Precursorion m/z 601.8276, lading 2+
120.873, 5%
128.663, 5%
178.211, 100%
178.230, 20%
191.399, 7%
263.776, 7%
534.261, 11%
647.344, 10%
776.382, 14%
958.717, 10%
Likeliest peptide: LAK[GG]EIGSTNR
Probability: 0.90
Other contenders: none
Modifications: a diglycine remnant of ubiquitin on K3
Theoretical neutral mass: 1201.6415 Da
Matched intensity: 19%
Backbone bonds with an ion: 3 of 9
Taxon: Homo sapiens
Peak labels:
- y5+, 534.261
- y6+, 647.344
- y7+, 776.382

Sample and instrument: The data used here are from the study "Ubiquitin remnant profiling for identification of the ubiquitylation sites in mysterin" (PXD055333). Sample from Homo sapiens. Recorded for this sample: strain: HEK293T; material: cells; genotype: mysterin RING finger mutant (H4014N) overexpression; extract: K-ε-GG ubiquitin remnant peptide enrichment. Cleavage enzyme: trypsin. Instrument and fragmentation method: Orbitrap Fusion Lumos, HCD.